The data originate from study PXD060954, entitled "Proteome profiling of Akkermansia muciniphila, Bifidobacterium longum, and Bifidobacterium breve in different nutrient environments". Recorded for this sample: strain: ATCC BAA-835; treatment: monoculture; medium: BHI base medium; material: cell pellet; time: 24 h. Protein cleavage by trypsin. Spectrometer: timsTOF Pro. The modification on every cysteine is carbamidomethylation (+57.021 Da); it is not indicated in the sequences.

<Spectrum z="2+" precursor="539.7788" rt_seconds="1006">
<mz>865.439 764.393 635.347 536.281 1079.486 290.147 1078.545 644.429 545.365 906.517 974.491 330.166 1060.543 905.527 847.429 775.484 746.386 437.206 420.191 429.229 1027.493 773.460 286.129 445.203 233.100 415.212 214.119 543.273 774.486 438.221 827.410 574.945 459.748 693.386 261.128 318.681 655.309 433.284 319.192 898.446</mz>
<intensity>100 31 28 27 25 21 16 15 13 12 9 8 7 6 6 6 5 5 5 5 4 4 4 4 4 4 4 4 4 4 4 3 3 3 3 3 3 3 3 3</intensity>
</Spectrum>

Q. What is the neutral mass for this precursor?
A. The calculation (m/z − 1.00728) × 2 returns 1077.543 Da.

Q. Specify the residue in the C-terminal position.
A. The residue is arginine (R).

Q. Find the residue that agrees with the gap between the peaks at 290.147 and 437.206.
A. gap=147.059; residue=phenylalanine (F); residue mass=147.068

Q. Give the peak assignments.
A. [(865.439, "y7+"), (764.393, "y6+"), (635.347, "y5+"), (536.281, "y4+"), (290.147, "y2+"), (1078.545, "p+"), (330.166, "internal VTE"), (847.429, "y7-H2O+"), (746.386, "y6-H2O+"), (437.206, "y3+"), (420.191, "y3-NH3+"), (214.119, "b2+"), (543.273, "b5+")]

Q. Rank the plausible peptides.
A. NVTEVVFDR
Confidence in the match: 0.99

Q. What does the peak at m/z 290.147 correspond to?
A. m/z 290.147 = y2+; the last 2 residues (DR), charge 1+.

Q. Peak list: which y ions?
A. y2, y3, y4, y5, y6 and y7.

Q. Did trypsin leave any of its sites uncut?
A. It has none.